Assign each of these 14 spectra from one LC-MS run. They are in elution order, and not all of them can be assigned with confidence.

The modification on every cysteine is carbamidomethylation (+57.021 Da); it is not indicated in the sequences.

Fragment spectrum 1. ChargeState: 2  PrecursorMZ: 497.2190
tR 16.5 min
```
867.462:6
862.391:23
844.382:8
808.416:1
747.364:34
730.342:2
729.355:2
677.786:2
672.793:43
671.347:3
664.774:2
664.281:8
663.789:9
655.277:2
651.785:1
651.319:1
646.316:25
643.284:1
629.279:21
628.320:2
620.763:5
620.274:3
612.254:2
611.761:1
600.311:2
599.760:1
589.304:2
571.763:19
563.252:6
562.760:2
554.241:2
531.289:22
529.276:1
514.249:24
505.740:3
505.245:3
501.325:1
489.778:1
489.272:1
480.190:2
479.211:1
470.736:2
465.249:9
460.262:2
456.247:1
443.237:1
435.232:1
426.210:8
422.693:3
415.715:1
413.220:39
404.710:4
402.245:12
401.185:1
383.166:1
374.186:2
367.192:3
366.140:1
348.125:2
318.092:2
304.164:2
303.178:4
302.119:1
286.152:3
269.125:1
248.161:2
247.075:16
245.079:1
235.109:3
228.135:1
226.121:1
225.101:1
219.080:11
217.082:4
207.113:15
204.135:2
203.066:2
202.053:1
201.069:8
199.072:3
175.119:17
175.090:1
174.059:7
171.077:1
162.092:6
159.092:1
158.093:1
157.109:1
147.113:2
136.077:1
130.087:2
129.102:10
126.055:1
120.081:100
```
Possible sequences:
1) MDTN[Deamidated]EVQR, probability 99%
Calculated monoisotopic mass: 992.4233 Da | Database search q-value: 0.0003 | Protein match: EGF-like domain-containing protein (LOC127374539, A0A8C4H5Z3) | Order not shown by the fragments: none
What each peak is: 157.109: y1-H2O, 158.093: y1-NH3, 175.119: y1, 219.080: a2, 247.075: b2, 286.152: y2-NH3, 303.178: y2, 348.125: b3, 374.186: y6++, 402.245: y3, 422.693: y7-H2O++, 531.289: y4, 646.316: y5, 729.355: y6-H2O, 730.342: y6-NH3, 747.364: y6, 844.382: y7-H2O, 862.391: y7

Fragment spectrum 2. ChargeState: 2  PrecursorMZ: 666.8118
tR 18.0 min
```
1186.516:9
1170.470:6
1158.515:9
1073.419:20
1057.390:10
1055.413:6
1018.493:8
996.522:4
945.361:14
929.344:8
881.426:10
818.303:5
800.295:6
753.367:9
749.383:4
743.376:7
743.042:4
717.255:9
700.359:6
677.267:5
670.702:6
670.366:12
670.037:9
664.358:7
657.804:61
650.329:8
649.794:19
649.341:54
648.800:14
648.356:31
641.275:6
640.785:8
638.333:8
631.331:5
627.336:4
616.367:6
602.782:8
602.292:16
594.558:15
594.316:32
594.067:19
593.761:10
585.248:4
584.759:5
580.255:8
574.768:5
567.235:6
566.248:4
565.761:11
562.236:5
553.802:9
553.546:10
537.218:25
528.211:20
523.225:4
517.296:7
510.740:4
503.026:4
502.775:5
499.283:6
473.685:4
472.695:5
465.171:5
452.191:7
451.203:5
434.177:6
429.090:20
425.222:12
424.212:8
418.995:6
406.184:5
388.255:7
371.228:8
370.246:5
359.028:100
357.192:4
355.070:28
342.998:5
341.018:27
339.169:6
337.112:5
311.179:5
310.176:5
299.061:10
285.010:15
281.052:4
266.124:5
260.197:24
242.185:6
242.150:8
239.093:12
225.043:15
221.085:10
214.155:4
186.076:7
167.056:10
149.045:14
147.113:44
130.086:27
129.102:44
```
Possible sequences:
1) EGQHQDVEQLK plus a sodium ion in place of a proton (+21.982 Da), site not determined, probability 90%
Protein match: Saxitoxin and tetrodotoxin-binding protein 1 (A0A8C4IPC3)
What each peak is: 129.102: y1-H2O, 130.086: y1-NH3, 147.113: y1, 242.185: y2-H2O, 260.197: y2, 370.246: y3-H2O, 371.228: y3-NH3, 388.255: y3, 434.177: b4-H2O, 451.203: int(GQHQ), 452.191: b4, 499.283: y4-H2O, 517.296: y4, 528.211: b9-H2O++, 537.218: b9++, 562.236: b5-H2O, 580.255: b5, 584.759: b10-H2O++, 585.248: b10-NH3++, 593.761: b10++, 602.292: y10++, 616.367: y5, 657.804: precursor-H2O++, 717.255: b6, 753.367: y6, 881.426: y7, 945.361: b8, 1018.493: y8, 1055.413: b9-H2O, 1073.419: b9, 1158.515: a10, 1186.516: b10

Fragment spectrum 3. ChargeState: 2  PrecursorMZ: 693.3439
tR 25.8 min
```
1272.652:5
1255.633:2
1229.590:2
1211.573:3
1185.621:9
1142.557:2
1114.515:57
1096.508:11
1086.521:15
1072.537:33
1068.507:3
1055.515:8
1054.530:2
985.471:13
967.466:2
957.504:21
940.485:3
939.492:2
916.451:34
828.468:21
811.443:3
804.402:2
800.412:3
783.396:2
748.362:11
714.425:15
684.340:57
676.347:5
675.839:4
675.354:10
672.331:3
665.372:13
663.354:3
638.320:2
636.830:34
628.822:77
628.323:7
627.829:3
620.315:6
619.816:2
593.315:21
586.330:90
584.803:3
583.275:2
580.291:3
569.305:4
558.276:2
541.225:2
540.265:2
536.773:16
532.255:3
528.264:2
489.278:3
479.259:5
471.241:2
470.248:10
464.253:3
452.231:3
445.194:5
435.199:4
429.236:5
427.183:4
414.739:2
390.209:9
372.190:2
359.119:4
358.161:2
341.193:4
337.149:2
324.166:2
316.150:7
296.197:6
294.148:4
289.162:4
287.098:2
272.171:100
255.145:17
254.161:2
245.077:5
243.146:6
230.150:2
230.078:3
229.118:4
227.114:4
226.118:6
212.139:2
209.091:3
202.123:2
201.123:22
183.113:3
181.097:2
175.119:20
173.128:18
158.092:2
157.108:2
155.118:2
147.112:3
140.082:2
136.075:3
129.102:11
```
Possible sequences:
1) EPSRPAPSYEPR, probability 99%
Calculated monoisotopic mass: 1384.6735 Da | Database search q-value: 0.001 | Protein match: Complement component c3-1 (C3, F8R8R0) | Order not shown by the fragments: P5-A6, P7-Y9
What each peak is: 136.075: immonium Y, 157.108: y1-H2O, 158.092: y1-NH3, 175.119: y1, 209.091: b2-H2O, 254.161: y2-H2O, 255.145: y2-NH3, 272.171: y2, 341.193: int(PSR), 452.231: b4-H2O, 528.264: y9-NH3++, 536.773: y9++, 580.291: y10++, 619.816: y11-H2O++, 620.315: b6-H2O, 628.822: y11++, 638.320: b6, 684.340: precursor-H2O++, 748.362: y6, 804.402: b8-H2O, 916.451: y8, 967.466: b9-H2O, 985.471: b9, 1054.530: y9-H2O, 1055.515: y9-NH3, 1086.521: a10, 1096.508: b10-H2O, 1114.515: b10, 1142.557: y10-NH3, 1211.573: b11

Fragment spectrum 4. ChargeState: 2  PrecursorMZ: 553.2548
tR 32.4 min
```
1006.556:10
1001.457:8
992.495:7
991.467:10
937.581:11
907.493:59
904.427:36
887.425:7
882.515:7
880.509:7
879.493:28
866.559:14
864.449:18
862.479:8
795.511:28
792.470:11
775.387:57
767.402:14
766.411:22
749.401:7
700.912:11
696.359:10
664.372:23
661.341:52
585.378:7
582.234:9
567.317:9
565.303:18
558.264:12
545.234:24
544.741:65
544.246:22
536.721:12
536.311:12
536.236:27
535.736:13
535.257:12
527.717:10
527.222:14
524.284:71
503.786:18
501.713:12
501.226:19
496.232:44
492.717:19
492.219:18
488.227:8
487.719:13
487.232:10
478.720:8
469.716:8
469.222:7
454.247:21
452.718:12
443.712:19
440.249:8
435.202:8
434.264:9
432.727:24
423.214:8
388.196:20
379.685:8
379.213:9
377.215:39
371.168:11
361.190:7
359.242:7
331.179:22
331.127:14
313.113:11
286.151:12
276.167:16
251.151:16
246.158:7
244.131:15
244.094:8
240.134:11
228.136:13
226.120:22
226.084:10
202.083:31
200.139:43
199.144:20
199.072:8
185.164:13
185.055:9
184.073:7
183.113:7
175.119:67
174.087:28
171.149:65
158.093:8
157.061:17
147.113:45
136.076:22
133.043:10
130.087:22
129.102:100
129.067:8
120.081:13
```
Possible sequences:
1) NSENHFTTR, probability 99%
Calculated monoisotopic mass: 1104.4948 Da | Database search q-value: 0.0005 | Protein match: Complement C3 (LOC127354389, A0A8C4HN87) | Order not shown by the fragments: none
What each peak is: 120.081: immonium F, 158.093: y1-NH3, 174.087: a2, 175.119: y1, 184.073: b2-H2O, 185.055: b2-NH3, 202.083: b2, 276.167: y2, 313.113: b3-H2O, 331.127: b3, 331.179: y5++, 377.215: y3, 379.685: y6-NH3++, 388.196: y6++, 443.712: y7-H2O++, 452.718: y7++, 487.232: y8-H2O++, 487.719: y8-NH3++, 496.232: y8++, 524.284: y4, 544.246: precursor-H2O++, 544.741: precursor-NH3++, 582.234: b5, 661.341: y5, 775.387: y6, 904.427: y7, 991.467: y8

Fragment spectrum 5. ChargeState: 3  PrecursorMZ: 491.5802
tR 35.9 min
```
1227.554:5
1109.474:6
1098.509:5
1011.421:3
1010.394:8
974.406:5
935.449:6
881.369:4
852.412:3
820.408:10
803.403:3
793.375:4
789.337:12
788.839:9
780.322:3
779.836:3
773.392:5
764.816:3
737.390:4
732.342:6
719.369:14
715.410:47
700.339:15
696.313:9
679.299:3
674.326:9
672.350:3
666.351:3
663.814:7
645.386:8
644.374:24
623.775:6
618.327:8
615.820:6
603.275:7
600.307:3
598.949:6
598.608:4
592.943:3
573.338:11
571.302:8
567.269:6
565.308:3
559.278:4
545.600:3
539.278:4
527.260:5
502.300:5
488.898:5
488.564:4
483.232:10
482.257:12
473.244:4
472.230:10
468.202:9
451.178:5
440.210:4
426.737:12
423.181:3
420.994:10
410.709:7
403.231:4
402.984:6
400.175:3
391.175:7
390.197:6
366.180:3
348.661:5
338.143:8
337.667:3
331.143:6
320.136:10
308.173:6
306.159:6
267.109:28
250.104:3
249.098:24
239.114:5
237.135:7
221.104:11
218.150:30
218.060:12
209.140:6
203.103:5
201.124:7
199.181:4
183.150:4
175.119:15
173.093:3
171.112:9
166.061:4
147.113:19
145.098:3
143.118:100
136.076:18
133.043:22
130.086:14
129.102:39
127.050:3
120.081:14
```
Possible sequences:
1) RWEVEVFHNEK, probability 90%
Calculated monoisotopic mass: 1471.7208 Da | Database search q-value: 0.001 | Protein match: Ig-like domain-containing protein (A0A8C4DUB4) | Order not shown by the fragments: R1-E3, N9-E10
What each peak is: 120.081: immonium F, 129.102: y1-H2O, 130.086: y1-NH3, 147.113: y1, 337.667: y5++, 390.197: y3, 472.230: b3, 527.260: y4, 571.302: b4, 663.814: b10++, 672.350: a5, 674.326: y5, 700.339: b5, 773.392: y6

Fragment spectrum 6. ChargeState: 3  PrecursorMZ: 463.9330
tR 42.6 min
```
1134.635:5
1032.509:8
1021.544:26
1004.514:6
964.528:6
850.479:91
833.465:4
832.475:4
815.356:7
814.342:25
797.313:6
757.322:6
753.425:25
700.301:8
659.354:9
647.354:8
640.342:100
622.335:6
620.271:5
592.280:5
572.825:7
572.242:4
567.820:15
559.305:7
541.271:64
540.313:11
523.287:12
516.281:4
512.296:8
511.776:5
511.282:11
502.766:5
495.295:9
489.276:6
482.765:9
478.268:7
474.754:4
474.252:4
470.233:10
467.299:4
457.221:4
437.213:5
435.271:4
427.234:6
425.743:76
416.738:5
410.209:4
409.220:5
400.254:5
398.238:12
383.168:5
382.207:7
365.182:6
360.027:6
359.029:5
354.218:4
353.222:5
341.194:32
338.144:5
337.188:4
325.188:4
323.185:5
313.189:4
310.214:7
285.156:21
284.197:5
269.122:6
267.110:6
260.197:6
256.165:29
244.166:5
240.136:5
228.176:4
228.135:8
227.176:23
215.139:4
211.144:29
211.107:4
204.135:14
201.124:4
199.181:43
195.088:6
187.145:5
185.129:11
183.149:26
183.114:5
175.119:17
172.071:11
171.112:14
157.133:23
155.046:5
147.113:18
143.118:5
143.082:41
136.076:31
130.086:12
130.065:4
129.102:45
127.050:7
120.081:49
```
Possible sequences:
1) AAILGNPLVAEHGK, probability 99%
Calculated monoisotopic mass: 1388.7776 Da | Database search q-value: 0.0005 | Order not shown by the fragments: none
What each peak is: 129.102: y1-H2O, 130.086: y1-NH3, 143.082: b2, 143.118: int(LG-CO), 147.113: y1, 157.133: int(AI-CO), 171.112: int(LG), 172.071: int(GN), 183.149: int(PL-CO), 185.129: int(AI), 195.088: int(HG), 199.181: int(IL-CO), 204.135: y2, 211.144: int(PL), 227.176: int(IL), 256.165: b3, 267.110: int(EH), 269.122: int(GNP), 284.197: int(ILG), 285.156: int(LGN), 310.214: int(PLV), 323.185: y3-H2O, 325.188: int(NPL), 338.144: int(AEH), 341.194: y3, 382.207: int(LGNP), 398.238: int(ILGN), 416.738: y8-H2O++, 425.743: y8++, 437.213: int(VAEH), 470.233: y4, 474.252: y9-NH3++, 474.754: y9-NH3++ 13C, 482.765: y9++, 502.766: y10-NH3++, 511.282: y10++, 523.287: b6-NH3, 540.313: b6, 541.271: y5, 559.305: y11-NH3++, 567.820: y11++, 622.335: b13++, 640.342: y6, 647.354: int(PLVAEH), 753.425: y7, 832.475: y8-H2O, 833.465: y8-NH3, 850.479: y8, 964.528: y9, 1004.514: y10-NH3, 1021.544: y10, 1134.635: y11

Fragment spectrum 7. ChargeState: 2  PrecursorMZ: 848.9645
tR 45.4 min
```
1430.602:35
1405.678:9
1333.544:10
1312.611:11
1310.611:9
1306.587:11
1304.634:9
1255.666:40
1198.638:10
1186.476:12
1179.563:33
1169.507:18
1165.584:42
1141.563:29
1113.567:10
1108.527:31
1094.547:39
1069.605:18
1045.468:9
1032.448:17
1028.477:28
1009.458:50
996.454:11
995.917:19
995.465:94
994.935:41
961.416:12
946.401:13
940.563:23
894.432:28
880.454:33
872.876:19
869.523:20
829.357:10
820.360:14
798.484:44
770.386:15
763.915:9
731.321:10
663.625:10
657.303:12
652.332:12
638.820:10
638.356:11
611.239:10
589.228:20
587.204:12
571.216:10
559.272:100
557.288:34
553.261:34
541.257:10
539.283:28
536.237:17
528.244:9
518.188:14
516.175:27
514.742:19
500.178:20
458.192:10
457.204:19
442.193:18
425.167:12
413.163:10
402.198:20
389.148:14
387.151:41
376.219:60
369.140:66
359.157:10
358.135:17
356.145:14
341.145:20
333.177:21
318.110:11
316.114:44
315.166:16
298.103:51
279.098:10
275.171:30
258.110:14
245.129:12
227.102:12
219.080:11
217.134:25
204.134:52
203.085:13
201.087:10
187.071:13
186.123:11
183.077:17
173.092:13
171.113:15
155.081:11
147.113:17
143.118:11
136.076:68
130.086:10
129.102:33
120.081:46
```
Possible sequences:
1) VATGLGQ[Deamidated]EAAPLVDKAR, probability 90%
Calculated monoisotopic mass: 1695.9155 Da | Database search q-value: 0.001 | Protein match: Apolipoprotein A-II (apoa2, A0A8C4DAE6) | Order not shown by the fragments: V1-A2, T3-L5, P11-R17
What each peak is: 143.118: a2, 171.113: b2, 763.915: y15++, 798.484: y7, 869.523: y8, 940.563: y9, 1069.605: y10, 1198.638: y11, 1255.666: y12

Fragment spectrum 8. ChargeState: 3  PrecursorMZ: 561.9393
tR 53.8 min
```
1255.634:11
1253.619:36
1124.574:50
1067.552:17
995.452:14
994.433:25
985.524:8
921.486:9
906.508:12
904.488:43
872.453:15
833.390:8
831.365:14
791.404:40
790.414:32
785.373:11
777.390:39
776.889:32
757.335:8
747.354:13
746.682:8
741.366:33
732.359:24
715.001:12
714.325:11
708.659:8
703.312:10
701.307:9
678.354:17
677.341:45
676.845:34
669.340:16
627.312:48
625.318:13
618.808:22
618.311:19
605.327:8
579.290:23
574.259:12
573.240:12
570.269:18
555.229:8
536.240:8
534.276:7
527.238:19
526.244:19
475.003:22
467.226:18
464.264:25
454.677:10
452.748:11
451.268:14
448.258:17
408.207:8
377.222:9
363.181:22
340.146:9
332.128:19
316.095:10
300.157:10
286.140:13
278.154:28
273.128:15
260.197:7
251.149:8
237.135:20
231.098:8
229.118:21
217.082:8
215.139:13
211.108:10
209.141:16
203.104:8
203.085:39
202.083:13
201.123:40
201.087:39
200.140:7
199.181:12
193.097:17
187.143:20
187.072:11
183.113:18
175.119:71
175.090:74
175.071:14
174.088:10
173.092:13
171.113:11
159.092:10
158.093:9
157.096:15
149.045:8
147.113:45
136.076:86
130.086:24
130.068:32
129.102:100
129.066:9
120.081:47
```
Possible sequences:
1) MAEVEGYIN[Ammonia-loss]KDYLR, probability 75%
2) something else, probability 25%
What each peak is: 136.076: immonium Y, 158.093: y1-NH3, 175.090: a2, 175.119: y1, 203.085: b2, 286.140: int(VEG), 300.157: int(AEV), 332.128: b3, 451.268: y3, 452.748: y7++, 534.276: y8++, 618.311: y10-H2O++, 618.808: y10-H2O++ 13C, 627.312: y10++, 676.845: y11++, 677.341: y11++ 13C, 732.359: y12-H2O++, 741.366: y12++, 776.889: y13++, 777.390: y13++ 13C, 791.404: y6, 904.488: y7, 1067.552: y8, 1124.574: y9, 1253.619: y10

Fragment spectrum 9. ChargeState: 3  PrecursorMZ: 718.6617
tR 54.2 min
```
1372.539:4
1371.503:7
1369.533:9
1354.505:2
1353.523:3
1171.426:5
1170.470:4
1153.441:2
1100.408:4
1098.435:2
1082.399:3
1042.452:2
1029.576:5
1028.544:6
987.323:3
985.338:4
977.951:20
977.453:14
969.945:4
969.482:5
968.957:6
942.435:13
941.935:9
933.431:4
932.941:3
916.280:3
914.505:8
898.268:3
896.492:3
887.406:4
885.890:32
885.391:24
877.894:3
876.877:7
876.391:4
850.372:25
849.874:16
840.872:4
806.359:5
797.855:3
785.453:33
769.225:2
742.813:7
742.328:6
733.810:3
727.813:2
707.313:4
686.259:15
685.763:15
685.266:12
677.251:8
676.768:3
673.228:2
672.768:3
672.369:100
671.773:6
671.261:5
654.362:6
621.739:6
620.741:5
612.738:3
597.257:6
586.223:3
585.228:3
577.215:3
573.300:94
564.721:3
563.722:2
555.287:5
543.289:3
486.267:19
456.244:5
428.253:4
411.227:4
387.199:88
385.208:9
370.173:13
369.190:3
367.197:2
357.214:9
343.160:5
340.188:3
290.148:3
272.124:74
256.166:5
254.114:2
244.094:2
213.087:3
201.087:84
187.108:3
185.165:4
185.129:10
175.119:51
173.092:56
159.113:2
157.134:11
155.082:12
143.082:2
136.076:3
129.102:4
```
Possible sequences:
1) AEALASQASCDNEIVSVPDR + a sodium ion in place of a proton (+21.982 Da) (site open), probability 90%
What each peak is: 157.134: int(AL-CO), 159.113: int(VS-CO), 173.092: a2, 175.119: y1, 185.129: int(AL), 187.108: int(VS), 201.087: b2, 213.087: int(PD), 244.094: int(NE), 254.114: b3-H2O, 256.166: int(ALA), 272.124: b3, 290.148: y2, 357.214: a4, 367.197: b4-H2O, 369.190: y3-H2O, 370.173: y3-NH3, 385.208: b4, 387.199: y3, 428.253: a5, 456.244: b5, 486.267: y4, 555.287: y5-H2O, 573.300: y5, 654.362: y6-H2O, 672.369: y6, 733.810: y13-NH3++, 742.328: y13++, 785.453: y7, 806.359: y14++, 840.872: y15-H2O++, 849.874: y15++, 850.372: y15++ 13C, 876.391: y16-H2O++, 876.877: y16-NH3++, 885.391: y16++, 885.890: y16++ 13C, 896.492: y8-H2O, 941.935: y17++, 942.435: y17++ 13C, 977.453: y18++, 977.951: y18++ 13C, 1028.544: y9, 1369.533: b13

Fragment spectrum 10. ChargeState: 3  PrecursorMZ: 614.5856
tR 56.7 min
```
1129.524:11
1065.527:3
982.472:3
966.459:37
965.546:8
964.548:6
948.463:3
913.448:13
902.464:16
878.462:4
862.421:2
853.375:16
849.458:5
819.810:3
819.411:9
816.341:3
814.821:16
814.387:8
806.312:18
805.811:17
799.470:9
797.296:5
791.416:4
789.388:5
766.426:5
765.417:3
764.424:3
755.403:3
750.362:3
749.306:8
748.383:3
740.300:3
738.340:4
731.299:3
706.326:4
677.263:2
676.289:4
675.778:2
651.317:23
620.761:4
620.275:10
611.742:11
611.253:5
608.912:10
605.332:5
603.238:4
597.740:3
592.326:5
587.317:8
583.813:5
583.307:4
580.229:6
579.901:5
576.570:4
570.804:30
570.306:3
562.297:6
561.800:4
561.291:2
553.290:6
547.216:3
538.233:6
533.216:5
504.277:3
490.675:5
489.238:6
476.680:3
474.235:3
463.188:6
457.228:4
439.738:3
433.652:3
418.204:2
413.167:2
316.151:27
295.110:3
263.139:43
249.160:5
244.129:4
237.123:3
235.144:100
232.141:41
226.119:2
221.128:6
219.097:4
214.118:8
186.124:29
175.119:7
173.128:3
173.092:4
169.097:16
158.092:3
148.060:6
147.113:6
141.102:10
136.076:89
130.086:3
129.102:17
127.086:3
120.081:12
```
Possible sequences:
1) NVMEEPQNLEMAADGR and a calcium ion in place of two protons (+37.947 Da), position not fixed by the fragments, probability 90%
Protein match: Biotinidase (A0A8C4ELY3)
What each peak is: 158.092: y1-NH3, 175.119: y1, 186.124: a2, 214.118: b2, 232.141: y2, 418.204: y4, 489.238: y5, 576.570: y15+++, 608.912: precursor-NH3+++, 620.275: y6, 675.778: y12-H2O++, 740.300: y13-H2O++, 749.306: y13++, 805.811: y14-H2O++, 806.312: y14-NH3++, 814.821: y14++

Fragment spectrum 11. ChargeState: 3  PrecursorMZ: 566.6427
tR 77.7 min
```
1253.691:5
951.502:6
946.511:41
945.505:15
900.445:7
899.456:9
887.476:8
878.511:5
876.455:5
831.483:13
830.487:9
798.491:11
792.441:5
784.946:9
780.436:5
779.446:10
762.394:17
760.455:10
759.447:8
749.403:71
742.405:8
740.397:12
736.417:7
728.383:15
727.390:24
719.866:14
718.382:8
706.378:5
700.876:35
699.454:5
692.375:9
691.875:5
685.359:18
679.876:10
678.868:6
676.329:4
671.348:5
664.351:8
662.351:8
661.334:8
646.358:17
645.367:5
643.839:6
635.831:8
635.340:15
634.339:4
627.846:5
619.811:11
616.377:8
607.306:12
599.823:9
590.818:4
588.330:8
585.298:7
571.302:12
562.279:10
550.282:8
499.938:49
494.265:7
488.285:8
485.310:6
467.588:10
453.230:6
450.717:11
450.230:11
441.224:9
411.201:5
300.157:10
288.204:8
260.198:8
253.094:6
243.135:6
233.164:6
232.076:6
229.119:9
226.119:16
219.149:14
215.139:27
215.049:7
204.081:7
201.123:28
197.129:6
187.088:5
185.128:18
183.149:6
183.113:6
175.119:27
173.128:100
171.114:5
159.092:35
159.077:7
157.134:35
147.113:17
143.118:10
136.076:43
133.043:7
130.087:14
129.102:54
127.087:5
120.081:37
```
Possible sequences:
1) TVPPQPLEVTLPQIK with a calcium ion in place of two protons (+37.947 Da); the site is not settled, probability 40%
2) something else, probability 60%
What each peak is: 129.102: y1-H2O, 130.087: y1-NH3, 147.113: y1, 173.128: a2, 183.113: b2-H2O, 201.123: b2, 260.198: y2, 467.588: y12+++, 485.310: y4, 499.938: y13+++, 643.839: y11-NH3++, 691.875: y12-H2O++, 700.876: y12++, 740.397: y13-H2O++, 749.403: y13++

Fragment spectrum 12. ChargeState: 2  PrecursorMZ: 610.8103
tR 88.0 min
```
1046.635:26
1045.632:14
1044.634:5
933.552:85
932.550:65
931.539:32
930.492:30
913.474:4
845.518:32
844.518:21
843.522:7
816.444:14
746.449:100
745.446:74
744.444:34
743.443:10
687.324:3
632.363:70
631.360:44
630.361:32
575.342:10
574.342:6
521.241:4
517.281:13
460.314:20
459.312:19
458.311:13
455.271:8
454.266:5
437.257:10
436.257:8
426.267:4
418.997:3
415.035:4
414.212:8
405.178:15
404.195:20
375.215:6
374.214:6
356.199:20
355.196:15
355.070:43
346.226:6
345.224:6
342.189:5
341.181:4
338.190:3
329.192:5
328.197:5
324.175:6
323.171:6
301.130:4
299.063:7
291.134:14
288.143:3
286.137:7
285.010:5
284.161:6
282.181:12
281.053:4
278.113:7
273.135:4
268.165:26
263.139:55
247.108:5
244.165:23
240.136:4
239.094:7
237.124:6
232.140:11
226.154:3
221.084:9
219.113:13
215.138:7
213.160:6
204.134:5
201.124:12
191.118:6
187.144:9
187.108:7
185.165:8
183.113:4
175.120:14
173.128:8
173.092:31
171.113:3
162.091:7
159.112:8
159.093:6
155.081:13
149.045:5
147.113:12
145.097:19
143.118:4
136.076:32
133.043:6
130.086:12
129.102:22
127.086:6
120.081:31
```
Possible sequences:
1) [Delta:H(2)C(2)]-TYNWLLCPK, probability 70%
2) something else, probability 30%
What each peak is: 129.102: y1-H2O, 130.086: y1-NH3, 133.043: immonium C(cam), 136.076: immonium Y, 147.113: y1, 159.093: immonium W, 226.154: y2-H2O, 244.165: y2, 263.139: a2, 291.134: b2, 404.195: y3, 405.178: b3, 517.281: y4, 630.361: y5, 816.444: y6, 930.492: y7

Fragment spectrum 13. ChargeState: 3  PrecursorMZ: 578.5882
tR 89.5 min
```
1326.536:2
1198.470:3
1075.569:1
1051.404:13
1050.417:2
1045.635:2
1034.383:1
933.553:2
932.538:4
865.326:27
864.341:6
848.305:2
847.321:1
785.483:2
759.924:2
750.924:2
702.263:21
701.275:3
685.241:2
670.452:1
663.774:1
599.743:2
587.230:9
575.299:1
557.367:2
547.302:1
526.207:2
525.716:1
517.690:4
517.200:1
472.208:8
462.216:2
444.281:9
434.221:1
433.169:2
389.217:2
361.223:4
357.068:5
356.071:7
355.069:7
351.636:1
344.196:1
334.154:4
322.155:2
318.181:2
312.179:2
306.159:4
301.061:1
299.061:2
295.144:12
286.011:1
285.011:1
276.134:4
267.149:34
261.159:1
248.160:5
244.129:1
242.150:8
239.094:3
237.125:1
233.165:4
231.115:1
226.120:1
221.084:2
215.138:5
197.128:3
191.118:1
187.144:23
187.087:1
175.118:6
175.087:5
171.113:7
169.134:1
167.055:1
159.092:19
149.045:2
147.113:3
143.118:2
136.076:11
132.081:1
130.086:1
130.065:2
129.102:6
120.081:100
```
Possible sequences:
1) FFLGAFWYN[Deamidated]DCHR, probability 99%
Calculated monoisotopic mass: 1732.7456 Da | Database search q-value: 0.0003 | Protein match: Fibrinogen C-terminal domain-containing protein (LOC127374614, A0A8C4DSV2) | Order not shown by the fragments: G4-A5
What each peak is: 120.081: immonium F, 136.076: immonium Y, 143.118: int(LG-CO), 159.092: immonium W, 171.113: int(LG), 175.118: y1, 233.165: int(FL-CO), 242.150: int(LGA), 261.159: int(FL), 267.149: a2, 276.134: int(GAF), 295.144: b2, 306.159: int(FW-CO), 312.179: y2, 318.181: int(FLG), 334.154: int(FW), 351.636: y5++, 389.217: int(FLGA), 433.169: y6++, 462.216: int(GAFW), 472.208: y3, 517.200: y7-H2O++, 517.690: y7-NH3++, 526.207: y7++, 587.230: y4, 599.743: y8++, 663.774: y10++, 685.241: y5-NH3, 702.263: y5, 847.321: y6-H2O, 848.305: y6-NH3, 865.326: y6, 1034.383: y7-NH3, 1051.404: y7, 1198.470: y8, 1326.536: y10

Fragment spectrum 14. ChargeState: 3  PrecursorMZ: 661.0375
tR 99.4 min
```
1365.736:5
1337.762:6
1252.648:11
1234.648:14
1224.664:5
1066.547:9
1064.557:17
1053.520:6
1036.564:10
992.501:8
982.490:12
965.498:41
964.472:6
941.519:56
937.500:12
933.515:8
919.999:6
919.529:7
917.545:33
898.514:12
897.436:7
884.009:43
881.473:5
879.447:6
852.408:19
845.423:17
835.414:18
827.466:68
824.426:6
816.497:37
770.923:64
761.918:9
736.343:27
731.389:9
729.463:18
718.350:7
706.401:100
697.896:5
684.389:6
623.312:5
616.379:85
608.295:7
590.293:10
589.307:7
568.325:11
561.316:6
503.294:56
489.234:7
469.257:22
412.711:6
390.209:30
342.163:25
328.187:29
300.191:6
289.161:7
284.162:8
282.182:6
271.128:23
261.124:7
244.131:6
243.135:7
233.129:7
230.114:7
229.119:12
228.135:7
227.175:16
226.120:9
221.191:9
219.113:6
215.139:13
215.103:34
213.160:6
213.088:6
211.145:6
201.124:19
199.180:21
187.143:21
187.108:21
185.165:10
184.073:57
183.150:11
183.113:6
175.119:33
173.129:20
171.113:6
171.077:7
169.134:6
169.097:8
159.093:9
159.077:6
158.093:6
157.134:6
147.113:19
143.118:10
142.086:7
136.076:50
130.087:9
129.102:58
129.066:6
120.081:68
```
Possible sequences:
1) VDLLEPYIVTSIIITNR + a sodium ion in place of a proton (+21.982 Da) (site open), probability 90%
What each peak is: 136.076: immonium Y, 158.093: y1-NH3, 173.129: int(VT-CO), 175.119: y1, 183.113: int(VT-H2O), 185.165: int(IV-CO), 187.108: a2, 187.143: int(IT-CO), 199.180: int(LL-CO), 201.124: int(VT), 213.160: int(IV), 215.103: b2, 215.139: int(IT), 227.175: int(LL), 229.119: int(DL), 233.129: int(PY-CO), 261.124: int(PY), 289.161: y2, 300.191: a3, 328.187: b3, 390.209: y3, 503.294: y4, 616.379: y5, 729.463: y6, 761.918: y13-H2O++, 770.923: y13++, 816.497: y7, 827.466: y14++, 852.408: b7, 884.009: y15++, 917.545: y8, 937.500: a8, 941.519: y16++, 965.498: b8, 1036.564: a9, 1064.557: b9, 1234.648: b11-H2O, 1252.648: b11, 1365.736: b12

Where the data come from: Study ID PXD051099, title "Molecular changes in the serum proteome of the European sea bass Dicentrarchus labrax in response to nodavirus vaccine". Sample from Dicentrarchus labrax. Serum proteins run briefly into SDS-PAGE, excised as a single band, trypsin digested; peptides separated by reverse-phase nanoLC (Vanquish Neo) and analysed label-free on an Orbitrap Exploris 480. Recorded for this sample: material: blood serum. Digested with trypsin. These spectra were measured on Orbitrap Exploris 480.